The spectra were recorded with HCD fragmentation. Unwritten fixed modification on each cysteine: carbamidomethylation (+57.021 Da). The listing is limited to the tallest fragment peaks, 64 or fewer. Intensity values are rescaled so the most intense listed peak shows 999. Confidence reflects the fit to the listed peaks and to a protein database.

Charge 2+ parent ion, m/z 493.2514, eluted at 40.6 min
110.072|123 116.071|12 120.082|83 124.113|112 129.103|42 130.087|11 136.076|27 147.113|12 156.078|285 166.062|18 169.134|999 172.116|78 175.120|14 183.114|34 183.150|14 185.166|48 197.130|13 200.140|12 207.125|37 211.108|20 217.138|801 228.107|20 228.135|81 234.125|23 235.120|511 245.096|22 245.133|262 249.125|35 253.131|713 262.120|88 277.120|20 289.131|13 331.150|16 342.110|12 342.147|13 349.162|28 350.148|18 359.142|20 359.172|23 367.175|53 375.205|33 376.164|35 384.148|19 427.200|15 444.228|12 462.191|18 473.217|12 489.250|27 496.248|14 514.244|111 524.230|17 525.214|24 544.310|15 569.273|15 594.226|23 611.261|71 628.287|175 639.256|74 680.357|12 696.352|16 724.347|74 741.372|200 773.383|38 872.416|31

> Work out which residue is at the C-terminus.
Histidine, H.

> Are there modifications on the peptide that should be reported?
None.

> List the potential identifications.
IMINFNPH
Probability: 0.99

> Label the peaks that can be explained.
m/z 156.078: y1
m/z 253.131: y2
m/z 367.175: y3
m/z 514.244: y4
m/z 628.287: y5
m/z 741.372: y6
m/z 872.416: y7
m/z 245.133: b2
m/z 235.120: y2-H2O
m/z 349.162: y3-H2O
m/z 350.148: y3-NH3
m/z 611.261: y5-NH3
m/z 724.347: y6-NH3
m/z 217.138: a2
m/z 200.140: int(IN-CO)
m/z 228.135: int(IN)
m/z 234.125: int(NF-CO)
m/z 262.120: int(NF)
m/z 359.172: int(FNP)
m/z 375.205: int(INF)
m/z 376.164: int(NFN)
m/z 473.217: int(NFNP)
m/z 489.250: int(INFN)
m/z 110.072: imm. H
m/z 120.082: imm. F

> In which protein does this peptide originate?
Neuropilin-1 (NRP1, O14786), residues 67 to 74.

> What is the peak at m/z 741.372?
The ion at m/z 741.372 is y6, corresponding to the last 6 residues (INFNPH), charge 1+.